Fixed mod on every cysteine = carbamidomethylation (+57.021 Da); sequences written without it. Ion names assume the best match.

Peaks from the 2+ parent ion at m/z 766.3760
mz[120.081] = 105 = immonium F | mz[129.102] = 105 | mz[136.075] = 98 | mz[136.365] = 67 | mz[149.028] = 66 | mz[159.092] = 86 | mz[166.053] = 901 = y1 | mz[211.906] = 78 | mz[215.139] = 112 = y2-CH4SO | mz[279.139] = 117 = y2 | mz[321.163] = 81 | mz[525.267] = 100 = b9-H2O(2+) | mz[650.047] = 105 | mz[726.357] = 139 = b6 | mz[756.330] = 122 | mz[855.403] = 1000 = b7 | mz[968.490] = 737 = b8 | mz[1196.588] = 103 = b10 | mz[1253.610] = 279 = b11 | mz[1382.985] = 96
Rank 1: VIHDNFEIVEGLM(ox) (confident)
Mods: oxidation on M13; Formula: C68H106N16O22S; Monoisotopic mass: 1530.7388 Da; Mass error: -0.9 ppm; Matched intensity: 80%; Bonds covered: 6 of 12; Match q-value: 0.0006; Order not fixed by the main ion series: V1-F6, V9-E10

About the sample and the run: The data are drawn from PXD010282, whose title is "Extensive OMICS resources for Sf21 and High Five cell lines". Organisms in this study: Spodoptera frugiperda and Trichoplusia ni. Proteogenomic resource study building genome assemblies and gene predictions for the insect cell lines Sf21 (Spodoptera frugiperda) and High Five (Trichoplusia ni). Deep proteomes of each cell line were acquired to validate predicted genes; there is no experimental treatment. Recorded for this sample: strain: High Five; material: cells; extract: tryptic peptides, high pH reversed-phase prefractionated; method: MaxQuant Andromeda peak list, HCD FTMS. enzyme=trypsin. Fragment peaks have been charge-reduced to 1+ wherever their charge could be determined.